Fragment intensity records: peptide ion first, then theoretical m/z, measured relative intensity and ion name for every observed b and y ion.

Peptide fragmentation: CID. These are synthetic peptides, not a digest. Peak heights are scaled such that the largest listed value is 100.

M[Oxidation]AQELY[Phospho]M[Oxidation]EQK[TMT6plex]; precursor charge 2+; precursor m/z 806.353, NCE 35
m_z = 347.138; I = 24; label = b3,
m_z = 376.276; I = 81; label = y1,
m_z = 476.181; I = 18; label = b4,
m_z = 504.334; I = 32; label = y2,
m_z = 512.225; I = 4; label = y5 2+,
m_z = 568.767; I = 8; label = y6 2+,
m_z = 589.265; I = 26; label = b5,
m_z = 633.377; I = 37; label = y3,
m_z = 697.317; I = 63; label = y8 2+,
m_z = 732.836; I = 10; label = y9 2+,
m_z = 780.412; I = 73; label = y4,
m_z = 832.295; I = 14; label = b6,
m_z = 979.330; I = 11; label = b7,
m_z = 1023.442; I = 100; label = y5,
m_z = 1108.373; I = 18; label = b8,
m_z = 1136.526; I = 47; label = y6,
m_z = 1236.431; I = 30; label = b9,
m_z = 1265.569; I = 10; label = y7,
m_z = 1393.627; I = 1; label = y8

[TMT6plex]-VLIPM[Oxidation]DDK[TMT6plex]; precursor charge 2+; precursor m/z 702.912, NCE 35
m_z = 329.239; I = 17; label = b1,
m_z = 376.276; I = 47; label = y1,
m_z = 377.186; I = 10; label = y4 2+,
m_z = 425.713; I = 3; label = y5 2+,
m_z = 442.323; I = 47; label = b2,
m_z = 491.303; I = 40; label = y2,
m_z = 555.407; I = 100; label = b3,
m_z = 606.330; I = 10; label = y3,
m_z = 652.460; I = 7; label = b4,
m_z = 850.418; I = 83; label = y5,
m_z = 914.522; I = 20; label = b6,
m_z = 963.502; I = 10; label = y6,
m_z = 1029.549; I = 20; label = b7,
m_z = 1076.586; I = 13; label = y7

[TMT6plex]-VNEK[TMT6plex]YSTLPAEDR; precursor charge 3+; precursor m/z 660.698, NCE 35
m_z = 290.146; I = 17; label = y2,
m_z = 329.239; I = 6; label = b1,
m_z = 401.209; I = 1; label = y7 2+,
m_z = 443.282; I = 3; label = b2,
m_z = 465.295; I = 12; label = b4 2+,
m_z = 490.226; I = 2; label = y4,
m_z = 546.826; I = 9; label = b5 2+,
m_z = 572.324; I = 11; label = b3,
m_z = 587.278; I = 24; label = y5,
m_z = 590.342; I = 14; label = b6 2+,
m_z = 640.866; I = 25; label = b7 2+,
m_z = 697.408; I = 35; label = b8 2+,
m_z = 700.362; I = 3; label = y6,
m_z = 704.885; I = 14; label = y10 2+,
m_z = 745.935; I = 6; label = b9 2+,
m_z = 769.407; I = 3; label = y11 2+,
m_z = 781.453; I = 18; label = b10 2+,
m_z = 801.410; I = 7; label = y7,
m_z = 826.428; I = 11; label = y12 2+,
m_z = 845.974; I = 59; label = b11 2+,
m_z = 888.442; I = 8; label = y8,
m_z = 903.488; I = 100; label = b12 2+,
m_z = 929.582; I = 1; label = b4,
m_z = 1051.505; I = 4; label = y9,
m_z = 1092.645; I = 1; label = b5,
m_z = 1280.725; I = 2; label = b7,
m_z = 1393.809; I = 3; label = b8

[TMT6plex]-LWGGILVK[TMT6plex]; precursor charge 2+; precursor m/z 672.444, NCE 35
m_z = 343.254; I = 48; label = b1,
m_z = 376.276; I = 100; label = y1,
m_z = 408.281; I = 2; label = y6 2+,
m_z = 475.344; I = 28; label = y2,
m_z = 501.321; I = 10; label = y7 2+,
m_z = 529.334; I = 28; label = b2,
m_z = 586.355; I = 20; label = b3,
m_z = 588.428; I = 40; label = y3,
m_z = 643.377; I = 40; label = b4,
m_z = 701.512; I = 9; label = y4,
m_z = 756.461; I = 30; label = b5,
m_z = 758.534; I = 17; label = y5,
m_z = 815.555; I = 57; label = y6,
m_z = 869.545; I = 34; label = b6,
m_z = 968.613; I = 76; label = b7,
m_z = 1001.635; I = 86; label = y7

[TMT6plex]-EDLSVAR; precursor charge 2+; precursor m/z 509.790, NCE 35
m_z = 175.119; I = 19; label = y1,
m_z = 246.156; I = 2; label = y2,
m_z = 345.224; I = 2; label = y3,
m_z = 359.213; I = 8; label = b1,
m_z = 432.257; I = 5; label = y4,
m_z = 474.240; I = 100; label = b2,
m_z = 545.341; I = 99; label = y5,
m_z = 587.324; I = 6; label = b3,
m_z = 660.367; I = 11; label = y6,
m_z = 674.356; I = 20; label = b4,
m_z = 773.424; I = 29; label = b5,
m_z = 844.461; I = 36; label = b6

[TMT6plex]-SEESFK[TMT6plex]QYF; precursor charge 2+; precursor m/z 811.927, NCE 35
m_z = 317.202; I = 7; label = b1,
m_z = 446.245; I = 16; label = b2,
m_z = 575.287; I = 32; label = b3,
m_z = 583.827; I = 38; label = b6 2+,
m_z = 589.308; I = 1; label = y7 2+,
m_z = 647.856; I = 100; label = b7 2+,
m_z = 662.319; I = 13; label = b4,
m_z = 729.387; I = 93; label = b8 2+,
m_z = 961.534; I = 12; label = y5,
m_z = 1048.567; I = 37; label = y6,
m_z = 1166.646; I = 4; label = b6,
m_z = 1177.609; I = 19; label = y7,
m_z = 1294.704; I = 1; label = b7,
m_z = 1306.652; I = 8; label = y8

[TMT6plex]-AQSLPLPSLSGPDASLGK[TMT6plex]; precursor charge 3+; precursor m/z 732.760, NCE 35
m_z = 376.276; I = 18; label = y1,
m_z = 410.242; I = 1; label = y6 2+,
m_z = 429.266; I = 2; label = b2,
m_z = 433.297; I = 100; label = y2,
m_z = 458.769; I = 16; label = y7 2+,
m_z = 487.279; I = 13; label = y8 2+,
m_z = 516.298; I = 2; label = b3,
m_z = 530.795; I = 6; label = y9 2+,
m_z = 546.381; I = 26; label = y3,
m_z = 587.337; I = 4; label = y10 2+,
m_z = 629.382; I = 37; label = b4,
m_z = 633.413; I = 30; label = y4,
m_z = 679.380; I = 30; label = y12 2+,
m_z = 704.450; I = 12; label = y5,
m_z = 726.435; I = 1; label = b5,
m_z = 784.448; I = 8; label = y14 2+,
m_z = 819.477; I = 2; label = y6,
m_z = 839.519; I = 81; label = b6,
m_z = 840.990; I = 29; label = y15 2+,
m_z = 884.506; I = 3; label = y16 2+,
m_z = 916.530; I = 24; label = y7,
m_z = 936.572; I = 4; label = b7,
m_z = 948.536; I = 2; label = y17 2+,
m_z = 973.552; I = 12; label = y8,
m_z = 1023.604; I = 8; label = b8,
m_z = 1060.584; I = 8; label = y9,
m_z = 1136.688; I = 15; label = b9,
m_z = 1223.720; I = 10; label = b10,
m_z = 1280.741; I = 8; label = b11

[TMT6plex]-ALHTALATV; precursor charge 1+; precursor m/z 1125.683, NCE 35
m_z = 414.291; I = 7; label = b2,
m_z = 551.350; I = 14; label = b3,
m_z = 652.398; I = 16; label = b4,
m_z = 712.399; I = 6; label = y7,
m_z = 723.435; I = 41; label = b5,
m_z = 825.483; I = 3; label = y8,
m_z = 836.519; I = 82; label = b6,
m_z = 907.556; I = 100; label = b7,
m_z = 1008.604; I = 37; label = b8